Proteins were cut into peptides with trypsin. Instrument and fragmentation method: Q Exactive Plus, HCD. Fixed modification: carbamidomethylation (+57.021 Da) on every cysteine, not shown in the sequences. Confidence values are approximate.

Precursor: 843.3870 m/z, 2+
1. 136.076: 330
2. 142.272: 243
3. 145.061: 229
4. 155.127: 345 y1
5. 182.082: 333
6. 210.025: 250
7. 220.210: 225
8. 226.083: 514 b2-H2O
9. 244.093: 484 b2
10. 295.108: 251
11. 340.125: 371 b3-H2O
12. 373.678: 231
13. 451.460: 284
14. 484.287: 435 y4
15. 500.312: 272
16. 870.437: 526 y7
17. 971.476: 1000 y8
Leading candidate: ENNEDLTEEQSEIK[+8.0142] (good)
Chemical formula: C61[13C]6H108N16[15N]2O32; Error: +4.5 ppm; Intensity explained: 58%; Bonds covered: 5 of 13; Stretches of unproven order: E1-N2, N3-L6, E8-Q10, S11-I13